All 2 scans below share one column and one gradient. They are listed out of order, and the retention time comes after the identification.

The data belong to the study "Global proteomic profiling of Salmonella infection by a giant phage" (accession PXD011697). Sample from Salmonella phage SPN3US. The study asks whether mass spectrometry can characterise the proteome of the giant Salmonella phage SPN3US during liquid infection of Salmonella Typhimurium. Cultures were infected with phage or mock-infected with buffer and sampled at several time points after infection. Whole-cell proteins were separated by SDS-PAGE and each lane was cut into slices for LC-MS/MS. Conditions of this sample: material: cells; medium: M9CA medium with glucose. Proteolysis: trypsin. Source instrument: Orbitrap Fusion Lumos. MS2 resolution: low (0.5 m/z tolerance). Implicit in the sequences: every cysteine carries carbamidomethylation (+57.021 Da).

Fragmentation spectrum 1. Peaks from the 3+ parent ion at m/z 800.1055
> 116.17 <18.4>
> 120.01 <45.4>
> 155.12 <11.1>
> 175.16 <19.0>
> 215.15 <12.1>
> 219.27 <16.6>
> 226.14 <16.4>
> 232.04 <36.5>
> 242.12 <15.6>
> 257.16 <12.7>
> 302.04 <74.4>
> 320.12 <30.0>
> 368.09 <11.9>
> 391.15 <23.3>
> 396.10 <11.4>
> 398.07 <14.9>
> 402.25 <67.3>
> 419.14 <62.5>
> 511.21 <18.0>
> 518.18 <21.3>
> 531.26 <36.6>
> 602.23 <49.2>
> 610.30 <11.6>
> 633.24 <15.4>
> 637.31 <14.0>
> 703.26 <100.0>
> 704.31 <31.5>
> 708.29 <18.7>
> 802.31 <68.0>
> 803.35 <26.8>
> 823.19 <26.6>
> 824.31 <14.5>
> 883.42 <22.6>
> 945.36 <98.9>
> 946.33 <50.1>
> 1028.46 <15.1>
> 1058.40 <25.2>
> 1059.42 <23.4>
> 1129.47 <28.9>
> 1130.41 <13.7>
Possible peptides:
#1 ATFVVDPQGIIQAIE(me)VTAEGIGR, probability 90%
Annotated peaks:
> 116.17 <18.4> "unassigned"
> 120.01 <45.4> "Imm-F"
> 155.12 <11.1> "unassigned"
> 175.16 <19.0> "y1"
> 215.15 <12.1> "unassigned"
> 219.27 <16.6> "unassigned"
> 226.14 <16.4> "unassigned"
> 232.04 <36.5> "y2"
> 242.12 <15.6> "unassigned"
> 257.16 <12.7> "unassigned"
> 302.04 <74.4> "b3-H2O or y6++"
> 320.12 <30.0> "b3"
> 368.09 <11.9> "unassigned"
> 391.15 <23.3> "a4"
> 396.10 <11.4> "unassigned"
> 398.07 <14.9> "unassigned"
> 402.25 <67.3> "y4"
> 419.14 <62.5> "b4"
> 511.21 <18.0> "unassigned"
> 518.18 <21.3> "b5"
> 531.26 <36.6> "y5"
> 602.23 <49.2> "y6"
> 610.30 <11.6> "unassigned"
> 633.24 <15.4> "b6"
> 637.31 <14.0> "unassigned"
> 703.26 <100.0> "y7"
> 704.31 <31.5> "y7 isotope"
> 708.29 <18.7> "unassigned"
> 802.31 <68.0> "y8"
> 803.35 <26.8> "y8 isotope"
> 823.19 <26.6> "unassigned"
> 824.31 <14.5> "unassigned"
> 883.42 <22.6> "y17++"
> 945.36 <98.9> "y9"
> 946.33 <50.1> "y9 isotope"
> 1028.46 <15.1> "b10"
> 1058.40 <25.2> "y10"
> 1059.42 <23.4> "unassigned"
> 1129.47 <28.9> "y11"
> 1130.41 <13.7> "y11 isotope"
Eluted at 139.9 min

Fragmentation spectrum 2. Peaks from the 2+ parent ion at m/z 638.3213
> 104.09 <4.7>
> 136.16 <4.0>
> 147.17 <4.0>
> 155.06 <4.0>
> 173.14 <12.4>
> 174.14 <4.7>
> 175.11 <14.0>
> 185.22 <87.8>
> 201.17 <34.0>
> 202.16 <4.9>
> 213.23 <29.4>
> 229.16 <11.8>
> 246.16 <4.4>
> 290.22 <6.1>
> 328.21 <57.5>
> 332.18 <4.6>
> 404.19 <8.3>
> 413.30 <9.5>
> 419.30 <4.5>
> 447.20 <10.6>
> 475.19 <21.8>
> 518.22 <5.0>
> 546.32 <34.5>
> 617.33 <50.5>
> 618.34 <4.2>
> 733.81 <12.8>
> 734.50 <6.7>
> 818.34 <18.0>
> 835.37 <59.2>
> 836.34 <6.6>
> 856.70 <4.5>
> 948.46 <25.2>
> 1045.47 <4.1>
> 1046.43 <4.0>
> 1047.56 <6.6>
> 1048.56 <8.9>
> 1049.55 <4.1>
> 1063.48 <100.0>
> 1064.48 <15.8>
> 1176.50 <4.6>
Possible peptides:
#1 VIDIW(diox)AAANDR, probability 90%
Annotated peaks:
> 104.09 <4.7> "unassigned"
> 136.16 <4.0> "unassigned"
> 147.17 <4.0> "unassigned"
> 155.06 <4.0> "unassigned"
> 173.14 <12.4> "unassigned"
> 174.14 <4.7> "unassigned"
> 175.11 <14.0> "y1"
> 185.22 <87.8> "a2"
> 201.17 <34.0> "unassigned"
> 202.16 <4.9> "unassigned"
> 213.23 <29.4> "b2"
> 229.16 <11.8> "unassigned"
> 246.16 <4.4> "unassigned"
> 290.22 <6.1> "y2"
> 328.21 <57.5> "b3"
> 332.18 <4.6> "unassigned"
> 404.19 <8.3> "y3"
> 413.30 <9.5> "a4"
> 419.30 <4.5> "unassigned"
> 447.20 <10.6> "unassigned"
> 475.19 <21.8> "y4"
> 518.22 <5.0> "unassigned"
> 546.32 <34.5> "y5"
> 617.33 <50.5> "y6"
> 618.34 <4.2> "y6 isotope"
> 733.81 <12.8> "unassigned"
> 734.50 <6.7> "unassigned"
> 818.34 <18.0> "y7-NH3"
> 835.37 <59.2> "y7"
> 836.34 <6.6> "y7 isotope"
> 856.70 <4.5> "unassigned"
> 948.46 <25.2> "y8"
> 1045.47 <4.1> "y9-H2O"
> 1046.43 <4.0> "unassigned"
> 1047.56 <6.6> "unassigned"
> 1048.56 <8.9> "unassigned"
> 1049.55 <4.1> "unassigned"
> 1063.48 <100.0> "y9"
> 1064.48 <15.8> "y9 isotope"
> 1176.50 <4.6> "y10"
Eluted at 61.3 min